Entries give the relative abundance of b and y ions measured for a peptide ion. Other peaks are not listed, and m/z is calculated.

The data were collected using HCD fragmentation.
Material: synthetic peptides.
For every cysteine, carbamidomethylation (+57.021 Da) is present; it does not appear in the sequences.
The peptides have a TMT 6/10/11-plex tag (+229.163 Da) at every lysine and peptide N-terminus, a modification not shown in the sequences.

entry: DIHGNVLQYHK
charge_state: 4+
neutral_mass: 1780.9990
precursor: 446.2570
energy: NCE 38
m/e          I(rel) %     annotation
257.171      30.0         y(2)²⁺
298.174      23.0         b(3)²⁺
326.684      22.0         b(4)²⁺
338.703      7.0          y(3)²⁺
345.197      97.0         b(1)
376.276      81.0         y(1)
383.706      100.0        b(5)²⁺
402.732      2.0          y(4)²⁺
433.240      43.0         b(6)²⁺
442.249      4.0          y(9)³⁺
458.281      50.0         b(2)
459.274      13.0         y(5)²⁺
489.782      5.0          b(7)²⁺
513.335      41.0         y(2)
553.811      2.0          b(8)²⁺
565.830      1.0          y(7)²⁺
594.340      3.0          y(8)²⁺
595.340      6.0          b(3)
652.362      2.0          b(4)
676.398      14.0         y(3)
766.405      3.0          b(5)
804.457      4.0          y(4)
865.473      2.0          b(6)
917.541      2.0          y(5)
978.557      1.0          b(7)

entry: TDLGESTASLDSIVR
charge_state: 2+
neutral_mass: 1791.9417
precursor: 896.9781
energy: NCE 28
m/e          I(rel) %     annotation
175.119      25.0         y(1)
331.218      12.5         b(1)
446.245      75.0         b(2)
474.303      100.0        y(4)
559.329      25.0         b(3)
745.393      25.0         b(5)
1048.563     25.0         y(10)
1234.627     12.5         y(12)
1319.653     25.0         b(11)
1347.711     25.0         y(13)

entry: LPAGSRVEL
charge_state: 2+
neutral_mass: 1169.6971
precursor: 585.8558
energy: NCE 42
m/e          I(rel) %     annotation
132.102      5.0          y(1)
261.145      1.0          y(2)
343.254      76.0         b(1)
360.213      1.0          y(3)
406.253      20.0         b(6)²⁺
414.732      2.0          y(8)²⁺
440.307      2.0          b(2)
455.787      2.0          b(7)²⁺
511.344      17.0         b(3)
516.314      1.0          y(4)
520.309      6.0          b(8)²⁺
568.366      14.0         b(4)
603.346      2.0          y(5)
655.398      6.0          b(5)
660.367      6.0          y(6)
731.405      9.0          y(7)
828.457      100.0        y(8)

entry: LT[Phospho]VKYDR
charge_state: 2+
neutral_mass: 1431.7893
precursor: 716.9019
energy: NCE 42
m/e          I(rel) %     annotation
175.119      100.0        y(1)
290.146      7.0          y(2)
343.254      26.0         b(1)
405.737      2.0          y(4)²⁺
453.209      8.0          y(3)
455.271      5.0          y(5)²⁺
810.467      5.0          y(4)
909.536      9.0          y(5)
1143.658     1.0          b(5)

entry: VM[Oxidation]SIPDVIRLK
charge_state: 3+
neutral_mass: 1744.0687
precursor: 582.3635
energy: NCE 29
m/e          I(rel) %     annotation
329.239      5.0          b(1)
376.276      6.0          y(1)
429.310      100.0        y(5)²⁺
489.360      6.0          y(2)
535.350      3.0          y(7)²⁺
591.892      3.0          y(8)²⁺
628.865      5.0          b(9)²⁺
635.408      3.0          y(9)²⁺
676.390      6.0          b(4)
685.407      1.0          b(10)²⁺
708.926      9.0          y(10)²⁺
888.470      21.0         b(6)
987.538      2.0          b(7)
1069.693     1.0          y(7)

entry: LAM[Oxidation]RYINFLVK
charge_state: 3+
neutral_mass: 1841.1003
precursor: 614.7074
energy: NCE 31
m/e          I(rel) %     annotation
343.254      82.0         b(1)
359.218      14.0         b(4)²⁺
376.276      54.0         y(1)
414.291      4.0          b(2)
440.749      3.0          b(5)²⁺
475.344      53.0         y(2)
497.291      4.0          b(6)²⁺
561.327      4.0          b(3)
627.847      15.0         b(8)²⁺
641.398      9.0          y(8)²⁺
684.389      16.0         b(9)²⁺
733.923      13.0         b(10)²⁺
735.497      16.0         y(4)
750.434      100.0        y(10)²⁺
849.540      17.0         y(5)
962.624      4.0          y(6)
1125.687     8.0          y(7)
1466.839     3.0          b(10)

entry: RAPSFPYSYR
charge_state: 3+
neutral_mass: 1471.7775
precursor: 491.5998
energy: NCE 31
m/e          I(rel) %     annotation
175.119      100.0        y(1)
193.639      71.0         b(1)²⁺
229.158      13.0         b(2)²⁺
277.684      9.0          b(3)²⁺
321.200      54.0         b(4)²⁺
338.182      12.0         y(2)
343.169      58.0         y(5)²⁺
386.271      12.0         b(1)
394.734      68.0         b(5)²⁺
416.703      2.0          y(6)²⁺
425.214      56.0         y(3)
443.261      59.0         b(6)²⁺
457.308      5.0          b(2)

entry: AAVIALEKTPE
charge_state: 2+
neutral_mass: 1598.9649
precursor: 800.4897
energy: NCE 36
m/e          I(rel) %     annotation
245.113      17.0         y(2)
301.207      44.0         b(1)
346.161      5.0          y(3)
372.244      78.0         b(2)
471.313      100.0        b(3)
584.397      53.0         b(4)
627.913      59.0         b(8)²⁺
655.434      49.0         b(5)
678.437      70.0         b(9)²⁺
703.419      24.0         y(4)
768.518      23.0         b(6)
832.461      15.0         y(5)
897.561      19.0         b(7)
945.545      13.0         y(6)
1016.583     18.0         y(7)
1129.667     12.0         y(8)
1228.735     4.0          y(9)
1299.772     4.0          y(10)

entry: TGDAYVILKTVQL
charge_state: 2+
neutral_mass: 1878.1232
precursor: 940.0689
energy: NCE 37
m/e          I(rel) %     annotation
331.218      15.0         b(1)
388.239      5.0          b(2)
503.266      100.0        b(3)
574.303      25.0         b(4)
710.434      74.0         b(9)²⁺
737.367      41.0         b(5)
760.958      83.0         b(10)²⁺
810.492      61.0         b(11)²⁺
817.534      27.0         y(5)
836.435      45.0         b(6)
874.522      58.0         b(12)²⁺
930.619      26.0         y(6)
949.519      37.0         b(7)
1043.703     17.0         y(7)
1062.603     19.0         b(8)
1142.771     7.0          y(8)
1305.834     4.0          y(9)
1376.871     14.0         y(10)